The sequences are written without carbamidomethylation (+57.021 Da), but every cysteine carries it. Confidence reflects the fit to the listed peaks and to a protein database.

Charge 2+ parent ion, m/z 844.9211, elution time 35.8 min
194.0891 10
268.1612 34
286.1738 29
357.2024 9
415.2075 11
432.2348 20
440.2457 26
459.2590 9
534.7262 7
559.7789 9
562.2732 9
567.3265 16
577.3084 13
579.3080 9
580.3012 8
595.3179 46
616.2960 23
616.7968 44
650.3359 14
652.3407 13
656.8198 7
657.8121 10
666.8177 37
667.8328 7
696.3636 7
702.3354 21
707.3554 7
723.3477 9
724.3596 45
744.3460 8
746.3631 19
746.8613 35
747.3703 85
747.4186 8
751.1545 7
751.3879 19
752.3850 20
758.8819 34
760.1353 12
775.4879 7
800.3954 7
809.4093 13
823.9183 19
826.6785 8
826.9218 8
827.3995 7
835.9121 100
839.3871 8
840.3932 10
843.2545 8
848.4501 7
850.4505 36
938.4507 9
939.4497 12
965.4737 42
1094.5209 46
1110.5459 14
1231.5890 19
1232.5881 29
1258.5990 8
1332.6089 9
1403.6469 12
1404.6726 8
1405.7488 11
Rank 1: ATLATHEDVTAFWAR, probability 0.99
Modified residues: none | Chemical formula: C76H113N21O23 | Calculated monoisotopic mass: 1687.8318 Da | Precursor mass error: -2.5 ppm | Intensity explained: 61% | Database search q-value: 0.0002 | Measured neutral mass: 1687.828 Da
Interpreted peaks: 268.1612 (b3-H2O); 286.1738 (b3); 415.2075 (y3-NH3); 432.2348 (y3); 440.2457 (b5-H2O); 562.2732 (y4-NH3); 567.3265 (a6); 577.3084 (b6-H2O); 579.3080 (y4); 595.3179 (b6); 616.2960 (y10^2); 650.3359 (y5); 657.8121 (y11-H2O^2); 666.8177 (y11^2); 696.3636 (a7); 702.3354 (y12^2); 724.3596 (b7); 751.3879 (y6); 758.8819 (y13^2); 800.3954 (y14-H2O^2); 809.4093 (y14^2); 835.9121 (prec-H2O^2); 839.3871 (b8); 850.4505 (y7); 938.4507 (b9); 965.4737 (y8); 1094.5209 (y9); 1110.5459 (b11); 1231.5890 (y10); 1332.6089 (y11); 1403.6469 (y12)

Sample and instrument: The analysed material came from Mycobacterium phage Bxb1. Pelleted phage particles lysed in 5% SDS/TEAB, S-trap trypsin digestion, desalting; nanoElute 2 with Aurora C18 column, 60 min gradient, timsTOF Pro 2 DDA-PASEF. Digestion: trypsin. Run on timsTOF Pro 2.